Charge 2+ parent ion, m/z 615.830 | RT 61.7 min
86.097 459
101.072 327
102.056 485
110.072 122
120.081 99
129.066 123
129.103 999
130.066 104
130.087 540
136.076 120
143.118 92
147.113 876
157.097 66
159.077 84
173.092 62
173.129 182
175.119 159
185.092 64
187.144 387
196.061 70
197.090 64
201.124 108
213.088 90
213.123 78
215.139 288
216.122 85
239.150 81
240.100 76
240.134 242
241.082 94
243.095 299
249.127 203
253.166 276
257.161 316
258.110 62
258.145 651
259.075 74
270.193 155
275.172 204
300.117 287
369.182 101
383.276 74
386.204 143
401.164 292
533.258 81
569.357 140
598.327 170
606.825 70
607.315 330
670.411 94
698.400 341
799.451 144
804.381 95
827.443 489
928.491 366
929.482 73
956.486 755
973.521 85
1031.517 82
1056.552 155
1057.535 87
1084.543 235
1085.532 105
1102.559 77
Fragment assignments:
147.113	y1 +K
275.172	y2 +Q
533.258	y4 +EE
270.193	b2 +IR
383.276	b3 +L
569.357	b4 +W
698.400	b5 +E
827.443	b6 +E
956.486	b7 +E
1084.543	b8 +Q
129.103	y1-H2O
130.087	y1-NH3
257.161	y2-H2O
258.145	y2-NH3
386.204	y3-H2O
253.166	b2-NH3
799.451	a6
928.491	a7
1056.552	a8
606.825	precursor-H2O++
607.315	precursor-NH3++
240.100	EQ-H2O internal
258.110	EQ internal
86.097	imm. L/I
101.072	imm. Q
102.056	imm. E
Assignment: IRLWEEEQK, 50%; IRIWEEEQK, 50%
The I/L forms fit the peaks equally well.
Observed mass: 1229.645 Da

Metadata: The study's record names Caenorhabditis elegans and Homo sapiens. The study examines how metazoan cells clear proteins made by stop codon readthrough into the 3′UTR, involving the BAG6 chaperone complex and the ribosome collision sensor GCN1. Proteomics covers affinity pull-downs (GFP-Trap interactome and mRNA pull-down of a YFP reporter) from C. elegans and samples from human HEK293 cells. Digest: trypsin. Recorded with HCD fragmentation (instrument: Q Exactive HF).